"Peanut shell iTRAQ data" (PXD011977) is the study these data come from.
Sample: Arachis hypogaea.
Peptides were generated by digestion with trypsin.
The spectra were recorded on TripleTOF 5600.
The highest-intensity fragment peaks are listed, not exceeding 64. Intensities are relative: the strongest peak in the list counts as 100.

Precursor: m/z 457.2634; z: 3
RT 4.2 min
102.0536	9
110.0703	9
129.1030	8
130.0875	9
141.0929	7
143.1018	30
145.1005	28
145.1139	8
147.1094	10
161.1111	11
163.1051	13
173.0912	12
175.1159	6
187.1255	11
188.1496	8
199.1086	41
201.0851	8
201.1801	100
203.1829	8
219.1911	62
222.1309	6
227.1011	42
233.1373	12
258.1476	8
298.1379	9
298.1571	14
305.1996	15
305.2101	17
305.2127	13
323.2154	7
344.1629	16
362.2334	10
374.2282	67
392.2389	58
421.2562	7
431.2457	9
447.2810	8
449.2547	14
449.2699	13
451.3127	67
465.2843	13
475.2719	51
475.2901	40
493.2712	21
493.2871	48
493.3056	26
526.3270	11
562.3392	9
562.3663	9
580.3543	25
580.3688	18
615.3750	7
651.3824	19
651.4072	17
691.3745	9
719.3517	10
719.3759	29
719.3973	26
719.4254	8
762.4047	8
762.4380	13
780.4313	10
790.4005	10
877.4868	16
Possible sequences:
* [iTRAQ8plex]-STPEAEK[iTRAQ8plex] - very strong, 99%
Chemical formula: C45[13C]14H100N14[15N]2O20
Precursor mass error: -1.9 ppm
Explained intensity: 32%
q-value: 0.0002
Stretches of unproven order: none
Assigned peaks: 451.31 = y1+, 580.35 = y2+, 651.38 = y3+, 780.43 = y4+, 877.49 = y5+, 392.24 = b1+, 493.29 = b2+, 719.38 = b4+, 790.40 = b5+, 762.44 = y4-H2O+, 475.27 = b2-H2O+, 465.28 = a2+, 562.34 = a3+, 298.14 = internal-PEA, 102.05 = immonium E, 305.21 = tag ion